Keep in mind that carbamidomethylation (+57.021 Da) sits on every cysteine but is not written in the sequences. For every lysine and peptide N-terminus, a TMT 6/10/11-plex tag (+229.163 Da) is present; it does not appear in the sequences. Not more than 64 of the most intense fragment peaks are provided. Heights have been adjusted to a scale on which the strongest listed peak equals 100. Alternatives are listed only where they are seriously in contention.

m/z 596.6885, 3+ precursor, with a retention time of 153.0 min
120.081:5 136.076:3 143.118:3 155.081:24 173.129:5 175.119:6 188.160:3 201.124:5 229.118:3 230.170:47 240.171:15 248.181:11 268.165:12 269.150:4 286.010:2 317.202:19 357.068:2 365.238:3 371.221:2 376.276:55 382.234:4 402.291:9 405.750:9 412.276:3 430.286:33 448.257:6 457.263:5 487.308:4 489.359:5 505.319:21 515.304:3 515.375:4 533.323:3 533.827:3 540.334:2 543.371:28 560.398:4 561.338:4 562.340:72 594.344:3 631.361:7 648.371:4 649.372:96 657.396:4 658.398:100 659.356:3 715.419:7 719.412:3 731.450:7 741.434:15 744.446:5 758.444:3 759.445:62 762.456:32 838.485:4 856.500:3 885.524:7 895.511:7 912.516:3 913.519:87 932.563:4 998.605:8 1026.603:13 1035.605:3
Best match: SIIDTPGILSGEK
P(correct): 0.99
Mods: only the fixed ones
Explained intensity: 85%
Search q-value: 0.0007
Peak assignments:
120.081 5 ?
136.076 3 ?
143.118 3 ?
155.081 24 internal-PG
173.129 5 internal-LS-CO
175.119 6 ?
188.160 3 ?
201.124 5 internal-LS
229.118 3 internal-ID
230.170 47 whole tag
240.171 15 ?
248.181 11 ?
268.165 12 internal-PGI
269.150 4 ?
286.010 2 ?
317.202 19 b1
357.068 2 ?
365.238 3 ?
371.221 2 ?
376.276 55 y1
382.234 4 ?
402.291 9 a2
405.750 9 ?
412.276 3 b2-H2O
430.286 33 b2
448.257 6 ?
457.263 5 ?
487.308 4 y2-H2O
489.359 5 ?
505.319 21 y2
515.304 3 ?
515.375 4 a3
533.323 3 ?
533.827 3 ?
540.334 2 ?
543.371 28 b3
560.398 4 ?
561.338 4 ?
562.340 72 y3
594.344 3 ?
631.361 7 y4-H2O
648.371 4 ?
649.372 96 y4
657.396 4 ?
658.398 100 b4
659.356 3 ?
715.419 7 ?
719.412 3 ?
731.450 7 a5
741.434 15 b5-H2O
744.446 5 y5-H2O
758.444 3 ?
759.445 62 b5
762.456 32 y5
838.485 4 b6-H2O
856.500 3 b6
885.524 7 a7
895.511 7 b7-H2O
912.516 3 ?
913.519 87 b7
932.563 4 y7
998.605 8 a8
1026.603 13 b8
1035.605 3 ?

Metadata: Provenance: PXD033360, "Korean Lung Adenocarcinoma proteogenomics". The analysed material came from Homo sapiens. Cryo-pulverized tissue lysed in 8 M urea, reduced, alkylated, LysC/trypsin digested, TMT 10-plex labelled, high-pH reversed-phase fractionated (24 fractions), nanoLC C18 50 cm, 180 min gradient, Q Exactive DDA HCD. Conditions of this sample: material: lung tissue; clinical group: never-smoker lung adenocarcinoma without EGFR or ALK alteration; extract: tryptic peptides, high-pH reversed-phase fraction, global proteome; fraction: 5. The protease here was trypsin. The peptide ions were fragmented by HCD; the mass spectrometer was Q Exactive.